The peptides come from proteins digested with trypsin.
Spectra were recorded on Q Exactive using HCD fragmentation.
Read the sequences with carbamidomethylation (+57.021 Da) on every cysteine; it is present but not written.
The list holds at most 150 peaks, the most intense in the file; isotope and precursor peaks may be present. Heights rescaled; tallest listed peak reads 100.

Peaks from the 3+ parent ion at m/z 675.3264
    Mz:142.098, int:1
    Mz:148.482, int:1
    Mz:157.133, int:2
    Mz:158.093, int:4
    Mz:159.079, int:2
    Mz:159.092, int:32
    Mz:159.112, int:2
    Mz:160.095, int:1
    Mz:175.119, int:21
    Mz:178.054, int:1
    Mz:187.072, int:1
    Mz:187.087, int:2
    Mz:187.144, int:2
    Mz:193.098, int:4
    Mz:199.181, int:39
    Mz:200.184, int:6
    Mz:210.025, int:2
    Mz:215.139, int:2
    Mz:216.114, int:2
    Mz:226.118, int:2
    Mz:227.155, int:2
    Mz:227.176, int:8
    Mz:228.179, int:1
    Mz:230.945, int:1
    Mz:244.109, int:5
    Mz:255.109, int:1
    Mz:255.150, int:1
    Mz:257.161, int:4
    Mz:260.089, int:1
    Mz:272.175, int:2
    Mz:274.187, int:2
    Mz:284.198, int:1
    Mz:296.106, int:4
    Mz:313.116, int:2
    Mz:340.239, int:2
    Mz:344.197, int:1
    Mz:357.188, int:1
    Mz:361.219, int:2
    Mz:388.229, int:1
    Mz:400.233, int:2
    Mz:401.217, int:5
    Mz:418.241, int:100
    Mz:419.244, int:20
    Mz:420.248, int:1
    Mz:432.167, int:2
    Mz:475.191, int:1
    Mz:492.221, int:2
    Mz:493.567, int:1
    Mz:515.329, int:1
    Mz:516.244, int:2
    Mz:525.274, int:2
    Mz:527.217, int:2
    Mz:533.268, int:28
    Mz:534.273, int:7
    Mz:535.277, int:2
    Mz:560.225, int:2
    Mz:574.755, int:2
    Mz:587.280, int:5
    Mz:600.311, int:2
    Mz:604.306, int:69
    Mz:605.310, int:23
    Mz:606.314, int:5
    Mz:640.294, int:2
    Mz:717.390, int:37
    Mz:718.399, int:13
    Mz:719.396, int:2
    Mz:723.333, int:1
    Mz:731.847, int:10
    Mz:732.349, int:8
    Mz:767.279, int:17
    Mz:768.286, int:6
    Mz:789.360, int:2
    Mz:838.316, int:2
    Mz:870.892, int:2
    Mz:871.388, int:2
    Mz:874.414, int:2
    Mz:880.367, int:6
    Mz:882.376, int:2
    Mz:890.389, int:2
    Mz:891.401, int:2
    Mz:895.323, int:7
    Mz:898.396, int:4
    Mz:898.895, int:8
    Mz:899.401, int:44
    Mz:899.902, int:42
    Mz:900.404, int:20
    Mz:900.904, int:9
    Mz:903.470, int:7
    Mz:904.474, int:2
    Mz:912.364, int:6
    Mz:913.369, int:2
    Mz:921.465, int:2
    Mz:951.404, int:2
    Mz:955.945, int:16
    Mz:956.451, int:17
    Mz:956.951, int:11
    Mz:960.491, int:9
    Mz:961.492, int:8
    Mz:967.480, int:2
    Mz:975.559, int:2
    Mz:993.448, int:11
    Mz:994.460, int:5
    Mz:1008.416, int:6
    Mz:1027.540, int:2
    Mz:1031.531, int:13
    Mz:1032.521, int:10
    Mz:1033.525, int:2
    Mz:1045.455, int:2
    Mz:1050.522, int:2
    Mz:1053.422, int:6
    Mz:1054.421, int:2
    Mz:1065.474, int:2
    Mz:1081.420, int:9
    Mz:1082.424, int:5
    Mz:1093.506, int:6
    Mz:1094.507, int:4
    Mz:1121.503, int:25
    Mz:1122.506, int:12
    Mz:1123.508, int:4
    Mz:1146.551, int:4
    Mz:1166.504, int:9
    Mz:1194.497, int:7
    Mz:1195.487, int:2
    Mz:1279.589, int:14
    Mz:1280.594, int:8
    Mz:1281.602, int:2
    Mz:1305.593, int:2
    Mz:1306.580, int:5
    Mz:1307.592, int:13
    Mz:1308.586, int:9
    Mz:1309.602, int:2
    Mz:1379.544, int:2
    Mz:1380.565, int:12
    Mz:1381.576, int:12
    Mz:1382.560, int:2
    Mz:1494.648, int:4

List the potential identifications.
ILGYDRCDAGWLADGSVR
Match confidence: confident

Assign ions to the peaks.
y1-NH3+ 158.093
imm. W 159.092
imm. W iso1 160.095
y1+ 175.119
int DA 187.072
a2+ 199.181
a2+ iso1 200.184
int GW-CO 216.114
b2+ 227.176
b2+ iso1 228.179
int GW 244.109
y2-NH3+ 257.161
int DGS 260.089
y2+ 274.187
b3+ 284.198
y3-NH3+ 344.197
y3+ 361.219
y4-H2O+ 400.233
y4-NH3+ 401.217
y4+ 418.241
y4+ iso1 419.244
y4+ iso2 420.248
int DRC 432.167
int GYDR 492.221
y5-NH3+ 516.244
y5+ 533.268
y5+ iso1 534.273
y5+ iso2 535.277
y6-NH3+ 587.280
y6+ 604.306
y6+ iso1 605.310
y6+ iso2 606.314
y7+ 717.390
y7+ iso1 718.399
y7+ iso2 719.396
y13-NH3++ 723.333
y13++ 731.847
y13++ iso1 732.349
y14++ 789.360
y15++ 870.892
y15++ iso1 871.388
y16-H2O++ 890.389
y16++ 899.401
y16++ iso1 899.902
y16++ iso2 900.404
y16++ iso3 900.904
y8+ 903.470
y8+ iso1 904.474
y17++ 955.945
y17++ iso1 956.451
y17++ iso2 956.951
y9+ 960.491
y9+ iso1 961.492
b8+ 993.448
b8+ iso1 994.460
y10+ 1031.531
a10+ 1093.506
a10+ iso1 1094.507
b10+ 1121.503
b10+ iso1 1122.506
b10+ iso2 1123.508
y11+ 1146.551
a11+ 1279.589
a11+ iso1 1280.594
a11+ iso2 1281.602
y12+ 1306.580
b11+ 1307.592
b11+ iso1 1308.586

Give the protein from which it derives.
Hyaluronan and proteoglycan link protein 1 (HAPLN1, P10915), residues 298 to 315.

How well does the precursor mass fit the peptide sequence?
Expected m/z 675.3267; deviation -0.4 ppm.

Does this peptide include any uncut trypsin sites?
1 skipped, after R6.

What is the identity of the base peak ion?
The identity of the m/z 418.241 peak is y4+: the last 4 residues (GSVR), charge 1+.